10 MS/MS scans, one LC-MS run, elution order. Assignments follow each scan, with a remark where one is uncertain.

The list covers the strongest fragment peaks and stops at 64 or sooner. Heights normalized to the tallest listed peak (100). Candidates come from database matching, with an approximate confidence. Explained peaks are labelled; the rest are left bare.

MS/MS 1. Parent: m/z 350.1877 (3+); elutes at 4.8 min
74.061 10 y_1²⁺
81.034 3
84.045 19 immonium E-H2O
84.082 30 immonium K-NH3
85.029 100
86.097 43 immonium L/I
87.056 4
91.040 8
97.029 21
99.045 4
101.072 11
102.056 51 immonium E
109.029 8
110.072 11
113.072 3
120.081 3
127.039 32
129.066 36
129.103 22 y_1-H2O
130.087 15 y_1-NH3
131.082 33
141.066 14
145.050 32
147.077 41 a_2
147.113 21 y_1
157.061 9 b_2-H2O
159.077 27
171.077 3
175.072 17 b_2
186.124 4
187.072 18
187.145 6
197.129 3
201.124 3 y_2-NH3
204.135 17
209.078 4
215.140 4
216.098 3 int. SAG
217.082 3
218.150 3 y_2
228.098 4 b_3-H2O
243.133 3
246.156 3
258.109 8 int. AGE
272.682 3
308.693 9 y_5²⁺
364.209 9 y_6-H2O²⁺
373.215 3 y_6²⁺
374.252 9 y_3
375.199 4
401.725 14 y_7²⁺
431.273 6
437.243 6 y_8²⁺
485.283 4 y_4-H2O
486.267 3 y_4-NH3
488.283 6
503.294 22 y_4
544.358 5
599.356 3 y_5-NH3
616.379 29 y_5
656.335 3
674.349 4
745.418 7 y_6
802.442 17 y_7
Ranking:
  SSAGELERAK selected as M+1 (prob. 0.99)
Taxon: Nitrospira moscoviensis

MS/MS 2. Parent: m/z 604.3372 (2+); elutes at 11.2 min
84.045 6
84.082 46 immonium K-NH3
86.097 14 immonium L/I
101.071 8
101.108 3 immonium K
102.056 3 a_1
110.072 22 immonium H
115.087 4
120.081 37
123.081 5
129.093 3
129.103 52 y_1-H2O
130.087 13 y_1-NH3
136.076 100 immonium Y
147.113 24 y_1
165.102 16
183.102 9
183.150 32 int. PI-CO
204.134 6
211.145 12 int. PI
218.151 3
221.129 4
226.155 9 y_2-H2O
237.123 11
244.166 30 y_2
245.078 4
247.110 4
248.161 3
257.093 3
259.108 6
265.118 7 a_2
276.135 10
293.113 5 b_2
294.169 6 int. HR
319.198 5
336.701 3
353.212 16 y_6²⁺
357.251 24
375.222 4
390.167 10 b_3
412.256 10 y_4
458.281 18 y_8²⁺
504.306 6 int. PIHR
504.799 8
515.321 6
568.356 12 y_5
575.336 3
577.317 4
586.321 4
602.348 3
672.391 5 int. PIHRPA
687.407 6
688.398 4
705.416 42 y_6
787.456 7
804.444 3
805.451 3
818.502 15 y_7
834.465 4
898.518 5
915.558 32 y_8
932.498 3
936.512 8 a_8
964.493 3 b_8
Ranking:
  [Formyl]-TYPIHRPAPK (prob. 0.85)
Mass error: +7.4 ppm
Taxon: Nitrospira moscoviensis

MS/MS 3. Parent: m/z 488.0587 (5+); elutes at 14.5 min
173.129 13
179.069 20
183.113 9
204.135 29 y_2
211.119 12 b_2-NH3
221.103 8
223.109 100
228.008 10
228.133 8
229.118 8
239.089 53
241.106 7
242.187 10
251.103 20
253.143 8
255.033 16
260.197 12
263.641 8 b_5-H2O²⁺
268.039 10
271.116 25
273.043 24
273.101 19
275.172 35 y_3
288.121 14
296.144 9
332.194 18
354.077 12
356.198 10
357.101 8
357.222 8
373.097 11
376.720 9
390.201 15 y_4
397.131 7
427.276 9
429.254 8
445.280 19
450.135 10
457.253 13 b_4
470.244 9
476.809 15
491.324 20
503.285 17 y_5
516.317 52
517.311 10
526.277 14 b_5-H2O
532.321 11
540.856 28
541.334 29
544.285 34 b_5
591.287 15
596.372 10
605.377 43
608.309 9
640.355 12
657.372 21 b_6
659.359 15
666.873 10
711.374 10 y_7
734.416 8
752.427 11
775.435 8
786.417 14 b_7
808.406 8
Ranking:
  ARQTSLEHTRNIGIM[Oxidation]AHIDAGK selected as M+1 (prob. 0.85)
Taxon: Nitrospira moscoviensis

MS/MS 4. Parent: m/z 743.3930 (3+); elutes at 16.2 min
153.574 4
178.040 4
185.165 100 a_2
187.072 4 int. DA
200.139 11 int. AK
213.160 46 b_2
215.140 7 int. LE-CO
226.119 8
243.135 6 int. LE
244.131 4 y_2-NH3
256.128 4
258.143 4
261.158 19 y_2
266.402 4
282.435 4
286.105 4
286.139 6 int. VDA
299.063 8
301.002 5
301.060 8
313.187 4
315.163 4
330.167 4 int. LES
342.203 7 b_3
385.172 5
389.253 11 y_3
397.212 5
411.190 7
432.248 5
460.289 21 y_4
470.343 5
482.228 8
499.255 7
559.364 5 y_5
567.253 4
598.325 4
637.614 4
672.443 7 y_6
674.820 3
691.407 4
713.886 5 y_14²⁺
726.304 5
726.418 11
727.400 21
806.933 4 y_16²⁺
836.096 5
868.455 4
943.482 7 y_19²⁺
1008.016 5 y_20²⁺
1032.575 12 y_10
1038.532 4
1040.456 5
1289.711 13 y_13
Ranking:
  VLESSVDAHGTVGSTDIVAKNK selected as M+1 (prob. 0.99)
Taxon: Nitrospira moscoviensis

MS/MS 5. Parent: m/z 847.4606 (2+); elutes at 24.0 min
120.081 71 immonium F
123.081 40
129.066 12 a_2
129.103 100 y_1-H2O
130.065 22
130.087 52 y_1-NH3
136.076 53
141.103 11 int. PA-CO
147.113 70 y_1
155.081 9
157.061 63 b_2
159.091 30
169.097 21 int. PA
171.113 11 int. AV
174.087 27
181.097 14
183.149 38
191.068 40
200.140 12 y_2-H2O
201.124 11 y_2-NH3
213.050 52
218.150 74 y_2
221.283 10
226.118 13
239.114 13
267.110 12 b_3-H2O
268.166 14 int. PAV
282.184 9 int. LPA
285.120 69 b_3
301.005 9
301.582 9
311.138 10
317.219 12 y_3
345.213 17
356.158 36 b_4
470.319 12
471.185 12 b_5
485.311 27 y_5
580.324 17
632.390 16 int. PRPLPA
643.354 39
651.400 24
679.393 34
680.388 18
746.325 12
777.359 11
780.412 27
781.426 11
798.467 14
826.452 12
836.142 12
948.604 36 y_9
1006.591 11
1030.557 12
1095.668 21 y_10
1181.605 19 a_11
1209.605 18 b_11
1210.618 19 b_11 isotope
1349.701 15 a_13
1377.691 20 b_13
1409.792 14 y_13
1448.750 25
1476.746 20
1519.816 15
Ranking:
  [Formyl]-GAQADQFPRPLPAVAK (prob. 0.85)
Mass error: +7.0 ppm
Taxon: Nitrospira moscoviensis

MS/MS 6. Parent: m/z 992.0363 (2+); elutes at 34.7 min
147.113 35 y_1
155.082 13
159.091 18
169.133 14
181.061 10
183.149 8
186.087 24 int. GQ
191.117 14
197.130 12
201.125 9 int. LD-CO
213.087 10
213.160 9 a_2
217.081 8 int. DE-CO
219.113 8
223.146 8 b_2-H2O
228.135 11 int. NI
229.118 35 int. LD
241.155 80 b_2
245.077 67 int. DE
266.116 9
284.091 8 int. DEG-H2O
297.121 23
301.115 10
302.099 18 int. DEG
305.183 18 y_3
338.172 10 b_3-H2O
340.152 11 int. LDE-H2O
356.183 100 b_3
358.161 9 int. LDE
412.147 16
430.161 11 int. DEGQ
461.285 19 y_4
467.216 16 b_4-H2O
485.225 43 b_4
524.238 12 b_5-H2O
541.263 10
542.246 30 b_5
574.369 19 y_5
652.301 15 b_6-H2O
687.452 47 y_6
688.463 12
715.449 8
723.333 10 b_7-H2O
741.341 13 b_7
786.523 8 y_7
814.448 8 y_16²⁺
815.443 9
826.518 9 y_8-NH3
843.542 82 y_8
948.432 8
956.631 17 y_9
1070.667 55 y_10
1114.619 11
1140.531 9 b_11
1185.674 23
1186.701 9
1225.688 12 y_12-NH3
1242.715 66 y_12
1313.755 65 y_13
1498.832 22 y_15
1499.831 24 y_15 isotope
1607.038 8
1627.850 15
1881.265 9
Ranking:
  [Formyl]-VLDEGQAGDNIGVLLRGTK (prob. 0.85)
Mass error: +7.4 ppm
Taxon: Nitrospira moscoviensis

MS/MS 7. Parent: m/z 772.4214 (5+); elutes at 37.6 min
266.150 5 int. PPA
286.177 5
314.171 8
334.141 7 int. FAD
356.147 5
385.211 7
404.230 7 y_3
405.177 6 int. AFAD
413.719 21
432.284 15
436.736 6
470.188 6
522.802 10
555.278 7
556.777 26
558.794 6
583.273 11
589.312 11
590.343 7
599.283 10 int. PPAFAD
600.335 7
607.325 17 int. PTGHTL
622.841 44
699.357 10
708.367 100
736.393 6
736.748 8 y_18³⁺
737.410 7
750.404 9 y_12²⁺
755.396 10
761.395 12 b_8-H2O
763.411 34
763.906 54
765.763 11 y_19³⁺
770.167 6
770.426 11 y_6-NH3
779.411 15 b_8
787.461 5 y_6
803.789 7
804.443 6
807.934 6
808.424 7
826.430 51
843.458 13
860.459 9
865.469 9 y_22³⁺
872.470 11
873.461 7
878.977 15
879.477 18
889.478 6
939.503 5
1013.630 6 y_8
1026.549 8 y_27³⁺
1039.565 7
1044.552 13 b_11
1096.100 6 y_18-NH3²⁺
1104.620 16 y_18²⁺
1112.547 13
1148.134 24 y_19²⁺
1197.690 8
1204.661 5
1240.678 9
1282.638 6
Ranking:
  ATPTGHTLPPAFADAISPTLRQLNEQDLINRIWAK selected as M+2 (prob. 0.90)
Taxon: Nitrospira moscoviensis

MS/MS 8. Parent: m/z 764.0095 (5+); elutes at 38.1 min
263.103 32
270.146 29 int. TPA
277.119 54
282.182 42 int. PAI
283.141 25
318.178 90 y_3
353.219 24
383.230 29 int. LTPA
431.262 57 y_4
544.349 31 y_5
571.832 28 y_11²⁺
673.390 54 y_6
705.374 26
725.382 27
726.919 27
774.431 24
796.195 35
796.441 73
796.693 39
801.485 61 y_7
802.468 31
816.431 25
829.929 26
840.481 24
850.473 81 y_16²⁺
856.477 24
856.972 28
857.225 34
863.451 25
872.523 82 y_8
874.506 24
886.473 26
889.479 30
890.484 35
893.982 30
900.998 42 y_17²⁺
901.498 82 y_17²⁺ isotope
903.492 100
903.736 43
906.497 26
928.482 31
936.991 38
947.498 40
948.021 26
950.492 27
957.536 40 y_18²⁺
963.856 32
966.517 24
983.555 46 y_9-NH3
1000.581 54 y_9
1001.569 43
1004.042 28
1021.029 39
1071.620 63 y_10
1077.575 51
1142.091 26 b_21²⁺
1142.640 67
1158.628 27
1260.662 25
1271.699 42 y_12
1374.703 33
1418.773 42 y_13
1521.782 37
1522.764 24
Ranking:
  NGAFDTDLYQRLLAANHLTPAIFEAAQAKEILGNK selected as M+2 (prob. 0.80)
  N[Deamidated]GAFDTDLYQRLLAANHLTPAIFEAAQAKEILGNK selected as M+1 (prob. 0.05)
Taxon: Nitrospira moscoviensis

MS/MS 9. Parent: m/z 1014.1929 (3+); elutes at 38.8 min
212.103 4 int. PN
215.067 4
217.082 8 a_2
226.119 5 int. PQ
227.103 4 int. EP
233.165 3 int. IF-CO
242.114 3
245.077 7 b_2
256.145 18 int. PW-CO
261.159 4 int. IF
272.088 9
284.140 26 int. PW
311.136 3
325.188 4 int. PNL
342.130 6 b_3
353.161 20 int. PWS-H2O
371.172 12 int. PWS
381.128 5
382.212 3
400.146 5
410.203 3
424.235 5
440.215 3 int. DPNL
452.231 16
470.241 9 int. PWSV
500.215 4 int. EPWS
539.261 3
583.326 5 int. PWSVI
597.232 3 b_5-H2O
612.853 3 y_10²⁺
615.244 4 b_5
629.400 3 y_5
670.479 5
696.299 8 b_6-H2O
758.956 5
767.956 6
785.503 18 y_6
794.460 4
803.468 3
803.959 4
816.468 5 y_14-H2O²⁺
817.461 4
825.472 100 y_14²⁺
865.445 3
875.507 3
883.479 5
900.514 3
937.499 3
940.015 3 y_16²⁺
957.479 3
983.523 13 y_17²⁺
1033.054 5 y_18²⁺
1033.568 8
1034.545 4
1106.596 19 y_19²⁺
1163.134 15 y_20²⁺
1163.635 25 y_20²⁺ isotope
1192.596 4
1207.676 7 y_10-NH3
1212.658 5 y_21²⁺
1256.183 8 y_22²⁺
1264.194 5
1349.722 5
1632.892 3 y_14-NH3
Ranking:
  DEPWSVIFVSNDPNLTPQVDRRIILD selected as M+2 (prob. 0.99)
Taxon: Nitrospira moscoviensis

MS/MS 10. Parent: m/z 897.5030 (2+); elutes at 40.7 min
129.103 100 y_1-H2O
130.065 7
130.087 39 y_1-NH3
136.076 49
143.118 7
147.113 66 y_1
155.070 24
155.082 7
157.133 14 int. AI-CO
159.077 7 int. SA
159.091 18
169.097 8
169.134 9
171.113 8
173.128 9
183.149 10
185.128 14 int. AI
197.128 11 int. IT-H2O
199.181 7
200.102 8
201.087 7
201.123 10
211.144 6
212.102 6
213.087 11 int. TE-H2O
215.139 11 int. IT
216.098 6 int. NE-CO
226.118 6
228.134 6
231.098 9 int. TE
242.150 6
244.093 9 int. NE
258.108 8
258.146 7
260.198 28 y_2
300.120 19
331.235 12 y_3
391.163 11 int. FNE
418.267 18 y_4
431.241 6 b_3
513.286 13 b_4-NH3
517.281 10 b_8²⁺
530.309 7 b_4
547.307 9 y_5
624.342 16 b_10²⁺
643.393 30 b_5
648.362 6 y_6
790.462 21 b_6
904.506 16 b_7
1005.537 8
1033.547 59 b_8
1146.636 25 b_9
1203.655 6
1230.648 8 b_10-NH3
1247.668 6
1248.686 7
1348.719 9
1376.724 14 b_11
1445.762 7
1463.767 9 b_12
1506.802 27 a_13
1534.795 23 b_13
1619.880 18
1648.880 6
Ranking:
  [Formyl]-VFRVLFNEITESAIK (prob. 0.65)

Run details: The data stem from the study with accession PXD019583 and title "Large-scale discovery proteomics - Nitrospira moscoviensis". The analysed material came from Nitrospira moscoviensis. Recorded for this sample: strain: M-1; genome: NZ_CP011801.1; material: cells; medium: NOB mineral salts medium with nitrite; setting: membrane bioreactor, steady state; extract: membrane protein fraction (DDM solubilised). The protease used was trypsin. Measured on Q Exactive.